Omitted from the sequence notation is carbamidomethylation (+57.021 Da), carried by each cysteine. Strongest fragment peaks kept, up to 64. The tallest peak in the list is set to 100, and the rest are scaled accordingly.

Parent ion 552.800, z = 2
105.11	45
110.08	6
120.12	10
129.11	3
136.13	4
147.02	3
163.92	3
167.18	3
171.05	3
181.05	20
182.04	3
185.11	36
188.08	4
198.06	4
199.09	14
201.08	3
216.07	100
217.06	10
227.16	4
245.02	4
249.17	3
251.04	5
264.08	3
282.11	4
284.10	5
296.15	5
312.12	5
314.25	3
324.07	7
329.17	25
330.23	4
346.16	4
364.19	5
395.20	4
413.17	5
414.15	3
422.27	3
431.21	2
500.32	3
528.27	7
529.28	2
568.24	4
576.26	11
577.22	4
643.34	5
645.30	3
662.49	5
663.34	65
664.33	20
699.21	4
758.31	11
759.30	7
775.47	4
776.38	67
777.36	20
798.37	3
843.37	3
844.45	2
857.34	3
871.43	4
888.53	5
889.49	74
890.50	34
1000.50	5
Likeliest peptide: SQLLSYIDR[Label:13C(6)15N(4)] (very strong)
Theoretical neutral mass: 1103.5850 Da; Intensity explained: 71%; Cleavages seen: 6 of 8; Protein match: DNA replication licensing factor MCM7 (MCM7, P33993); Position in protein: 388-396; Protein's organism: Homo sapiens; Observed mass: 1103.585 Da
Annotation:
216.07  b2
889.49  y7
776.38  y6
663.34  y5
185.11  y1
890.50  y7 13C
329.17  b3
664.33  y5 13C
777.36  y6 13C
199.09  b2-NH3
576.26  y4
758.31  y6-H2O
312.12  b3-NH3
413.17  y3
1000.50  y8-NH3
136.13  imm(Y)
871.43  y7-H2O
395.20  y3-H2O
198.06  b2-H2O
282.11  y2-H2O
188.08  a2
577.22  y4 13C
645.30  y5-H2O
167.18  y1-H2O
529.28  b5

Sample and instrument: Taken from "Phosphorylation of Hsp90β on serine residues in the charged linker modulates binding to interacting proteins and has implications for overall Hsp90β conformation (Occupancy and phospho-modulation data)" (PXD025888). Sample from Homo sapiens. The instrument used was Orbitrap Fusion. Fragments were measured at unit resolution, so match them within 0.5 m/z.